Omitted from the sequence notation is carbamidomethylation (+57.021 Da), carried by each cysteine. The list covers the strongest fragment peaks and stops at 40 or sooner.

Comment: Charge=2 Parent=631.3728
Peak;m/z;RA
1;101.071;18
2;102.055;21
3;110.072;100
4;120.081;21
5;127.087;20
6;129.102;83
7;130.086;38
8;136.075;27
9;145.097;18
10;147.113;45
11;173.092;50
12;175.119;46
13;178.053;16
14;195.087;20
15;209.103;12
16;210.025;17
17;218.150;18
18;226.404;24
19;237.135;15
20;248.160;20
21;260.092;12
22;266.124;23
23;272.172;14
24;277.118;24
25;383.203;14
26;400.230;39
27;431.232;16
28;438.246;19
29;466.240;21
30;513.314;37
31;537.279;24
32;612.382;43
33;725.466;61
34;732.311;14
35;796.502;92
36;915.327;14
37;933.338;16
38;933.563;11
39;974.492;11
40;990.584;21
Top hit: TAVGHALVLPAGR [0.99]
PTMs: none
Monoisotopic mass: 1260.7303 Da
Error: +0.6 ppm
Intensity explained: 56%
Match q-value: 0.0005
Protein's organism: Homo sapiens
Observed mass: 1260.731 Da
Matched peaks:
immonium H: 110.072
y(8): 796.502
y(7): 725.466
b(2): 173.092
y(1): 175.119
y(6): 612.382
y(4): 400.230
y(5): 513.314
b(6): 537.279
int. GHA: 266.124
b(5): 466.240
y(10): 990.584
int. GH: 195.087
a(5): 438.246
a(2): 145.097
y(4)-NH3: 383.203
int. HA: 209.103
y(9): 933.563

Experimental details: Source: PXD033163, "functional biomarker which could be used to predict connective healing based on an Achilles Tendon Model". Organism(s): Homo sapiens. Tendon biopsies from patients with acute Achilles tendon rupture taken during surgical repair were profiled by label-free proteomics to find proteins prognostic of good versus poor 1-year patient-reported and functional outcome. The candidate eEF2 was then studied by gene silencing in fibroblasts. Sample details: material: Achilles tendon biopsy; clinical group: acute Achilles tendon rupture; method: C18 nanoLC, Q Exactive HF, data-dependent HCD. For digestion, trypsin was used. Fragmentation = HCD.